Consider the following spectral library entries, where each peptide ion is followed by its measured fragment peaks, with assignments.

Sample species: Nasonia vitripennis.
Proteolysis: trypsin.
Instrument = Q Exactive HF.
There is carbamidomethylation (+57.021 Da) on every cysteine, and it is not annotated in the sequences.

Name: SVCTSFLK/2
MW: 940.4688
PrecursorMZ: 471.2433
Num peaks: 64
70.066 66
72.081 43 immonium V
84.081 21 immonium K-NH3
86.097 89 immonium L/I
87.056 8
88.040 9
101.071 4
102.055 4
104.053 4
110.072 9
115.087 5
120.081 32 immonium F
127.086 5
129.102 35 y1-H2O
130.086 10 y1-NH3
131.117 4
133.043 12 immonium C(cam)
136.076 28
141.102 6
147.113 22 y1
157.133 6
159.113 89 a2
169.097 13 b2-H2O
171.149 15
175.119 21
185.164 4
186.124 18
187.108 100 b2
199.144 7
199.180 7
200.140 5
201.125 7
212.103 22
214.119 8
215.102 12
226.155 4
229.118 4
242.149 4
244.165 34
250.118 5
260.197 8 y2
288.202 8
311.171 4
328.707 5
355.202 22
363.716 87
378.194 6 y6(2+)
416.261 12
478.174 6
494.294 6 y4
513.312 6
515.330 20
550.331 5
595.342 8 y5
612.345 4
616.341 7
629.373 26
656.404 6
665.360 6
702.398 6
726.426 44
729.422 9
743.443 7
755.375 19 y6
How sure: very strong, 99%

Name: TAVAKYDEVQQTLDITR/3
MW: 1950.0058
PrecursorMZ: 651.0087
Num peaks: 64
136.076 30 immonium Y
143.117 14
145.097 69 a2
147.112 19
159.091 15
173.092 60 b2
175.119 22 y1
187.143 13 int TL-CO
197.128 10 int TL-H2O
200.138 11 int AK
215.138 10 int TL
228.133 12 int VQ
242.149 17 int AVA
272.159 21 b3
276.167 19 y2
376.676 11
389.251 39 y3
412.137 10
414.731 11 y7-H2O(2+)
470.247 12
478.760 16 y8-H2O(2+)
500.317 13
504.277 55 y4
582.242 35
593.305 18 y10-NH3(2+)
607.271 11
617.363 61 y5
635.300 13
706.338 27
708.325 11
718.408 100 y6
730.364 18
731.381 21
742.377 10
743.380 21
746.357 11
749.380 12 b7
752.349 51
763.358 12
773.408 18
795.889 12
796.401 18 y13-NH3(2+)
805.409 20
828.457 26 y7-H2O
829.446 25 y7-NH3
830.437 11
831.411 25
834.395 11
846.468 85 y7
865.432 12
866.925 24
878.421 55 b8
933.464 12
939.484 12
951.969 12
952.482 19
957.503 20 y8-NH3
959.483 13 b9-H2O
974.524 37 y8
975.541 17
977.494 37 b9
1059.573 28
1105.537 12 b10
1480.701 11
How sure: very strong, 99%